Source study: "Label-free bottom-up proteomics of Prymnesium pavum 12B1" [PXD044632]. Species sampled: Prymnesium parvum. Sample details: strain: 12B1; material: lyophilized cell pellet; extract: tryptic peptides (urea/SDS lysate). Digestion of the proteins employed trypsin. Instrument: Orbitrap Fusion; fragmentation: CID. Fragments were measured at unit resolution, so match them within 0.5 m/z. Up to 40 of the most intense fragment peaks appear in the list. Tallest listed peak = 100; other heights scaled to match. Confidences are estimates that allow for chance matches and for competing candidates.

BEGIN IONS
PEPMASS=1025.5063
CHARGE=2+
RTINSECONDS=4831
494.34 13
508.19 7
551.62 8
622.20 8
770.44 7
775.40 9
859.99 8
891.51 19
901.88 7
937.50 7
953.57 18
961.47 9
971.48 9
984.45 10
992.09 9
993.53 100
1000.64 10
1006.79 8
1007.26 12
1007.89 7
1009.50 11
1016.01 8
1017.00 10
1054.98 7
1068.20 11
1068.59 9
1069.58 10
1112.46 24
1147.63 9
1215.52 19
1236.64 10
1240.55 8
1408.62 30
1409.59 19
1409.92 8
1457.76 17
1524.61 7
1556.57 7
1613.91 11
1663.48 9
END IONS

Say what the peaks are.
m/z 494.34: y4 or b5
m/z 953.57: y9
m/z 1068.59: y10
m/z 1215.52: y11
m/z 1457.76: y13
m/z 1613.91: y15

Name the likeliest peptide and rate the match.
{"[-17.0265]-QLLVGVNKM[+15.9949]DTETAGPYSK": 0.99}

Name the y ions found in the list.
y9, y10, y11, y13 and y15.

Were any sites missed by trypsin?
1 missed, following K8.

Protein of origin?
Tr-type G domain-containing protein (AB1Y20_019518, A0AB34JRC3), residues 156 to 174.